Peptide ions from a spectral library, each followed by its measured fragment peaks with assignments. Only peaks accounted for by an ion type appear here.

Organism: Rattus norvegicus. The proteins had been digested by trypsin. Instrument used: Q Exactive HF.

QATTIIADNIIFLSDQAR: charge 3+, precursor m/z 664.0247
836.425/1000 y7
949.510/577 y8
689.357/397 y6
576.273/395 y5
120.081/315 imm F
374.215/247 y3
910.460/153 b9-H2O
497.273/129 b5-H2O
175.119/120 y1
928.473/110 b9
233.165/110 internal IF-CO
515.282/102 b5
628.367/83 b6
814.432/83 b8
489.241/79 y4
796.421/66 b8-H2O
610.356/64 b6-H2O
261.160/62 internal IF
301.114/60 internal ADN
1024.535/56 b10-NH3
384.187/56 b4-H2O
1023.547/55 b10-H2O
230.077/50 internal DN
498.252/48 b5-NH3
414.198/48 internal IADN
200.103/42 b2
1041.558/41 b10
699.402/40 b7
172.108/37 a2
187.071/33 internal AD
487.287/33 a5
681.394/32 b7-H2O
819.400/31 y7-NH3
158.092/30 y1-NH3
385.171/29 b4-NH3
246.156/28 y2
1062.594/27 y9
357.189/26 y3-NH3
402.198/26 b4
Posterior probability: 99%

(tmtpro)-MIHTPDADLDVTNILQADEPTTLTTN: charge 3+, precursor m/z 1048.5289
1413.699/1000 b10
1727.856/890 b13
1840.942/631 b14
1512.768/540 b11
1595.805/510 b12-H2O
1709.844/422 b13-H2O
787.445/313 b4
1613.815/295 b12
1185.589/295 b8
1298.673/188 b9
686.397/179 b3
1954.025/167 b15
1395.689/151 b10-H2O
1822.927/112 b14-H2O
234.108/100 y2
1812.946/93 a14
999.525/90 b6
1494.763/89 b11-H2O
2082.086/87 b16
1699.864/81 a13
549.339/81 b2
2268.149/79 b18
2397.190/75 b19
1070.562/73 b7
203.102/68 internal TT
1167.578/65 b8-H2O
747.388/63 y7
1484.775/63 a11
627.262/63 internal PDADLD
1937.002/60 b15-NH3
436.255/56 b1
2153.125/55 b17
216.098/50 y2-H2O
335.156/46 y3
300.155/46 internal ADL
175.108/40 internal TT-CO
399.151/39 internal PDAD
759.451/37 a4
2251.129/36 b18-NH3
181.097/36 internal TP-H2O
217.082/35 y2-NH3
185.092/34 internal TT-H2O
2065.064/34 b16-NH3
1270.677/34 a9
2380.170/33 b19-NH3
514.287/31 internal PTTLT
413.240/29 internal PTTL
242.150/29 internal LQ
199.108/29 internal TP
444.172/28 internal QADE
Posterior probability: 99%

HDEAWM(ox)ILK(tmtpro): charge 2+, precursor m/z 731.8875
110.071/1000 imm H
451.320/838 y1
564.404/761 y2
253.093/624 b2
760.525/486 y4-CH4SO
677.488/438 y3
453.173/420 b4
382.136/275 b3
639.252/250 b5
824.523/238 y4
364.125/238 b3-H2O
611.257/222 a5
305.214/202 cleaved tag
1010.603/170 y5
1017.642/131 y6-CH4SO
946.605/129 y5-CH4SO
1146.685/121 y7-CH4SO
1261.712/111 y8-CH4SO
786.288/109 b6
722.290/88 b6-CH4SO
Posterior probability: 99%